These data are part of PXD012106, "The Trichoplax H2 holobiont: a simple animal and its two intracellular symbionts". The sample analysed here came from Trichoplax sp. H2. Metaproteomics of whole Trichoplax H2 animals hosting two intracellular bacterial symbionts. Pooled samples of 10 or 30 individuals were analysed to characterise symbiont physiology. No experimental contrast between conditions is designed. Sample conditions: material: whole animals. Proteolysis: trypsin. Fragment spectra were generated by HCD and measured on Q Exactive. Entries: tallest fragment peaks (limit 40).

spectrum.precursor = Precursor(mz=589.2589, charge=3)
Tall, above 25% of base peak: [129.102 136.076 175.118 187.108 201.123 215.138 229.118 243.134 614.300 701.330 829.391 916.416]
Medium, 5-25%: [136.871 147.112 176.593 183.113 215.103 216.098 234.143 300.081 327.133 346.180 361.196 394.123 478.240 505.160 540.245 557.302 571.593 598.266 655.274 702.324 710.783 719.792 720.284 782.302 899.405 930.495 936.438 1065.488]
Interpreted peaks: y1 +R at 175.118; y5 at 614.300; y6 +S at 701.330; y7 +Q at 829.391; y8 +S at 916.416; y9^2 +Y at 540.245; y11^2 +DD at 655.274; y12^2 +E at 719.792; b2 +ID at 229.118; y8-NH3 at 899.405; y12-H2O^2 at 710.783; a2 at 201.123; internal-DV-CO at 187.108; internal-DV at 215.103; internal-SQ at 216.098; internal-DDY at 394.123; immonium Y at 136.076
Proposed sequence: IDVEDDYSQSSNTHR (confident)
Modified residues: none
Molecular formula: C71H108N22O31
Calculated monoisotopic mass: 1764.7551 Da
Error: -0.1 ppm
Matched intensity: 65%
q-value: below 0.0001
Source protein: RNA-binding protein 15B (TRIADDRAFT_56787, B3RWL0)
Neutral mass: 1764.755 Da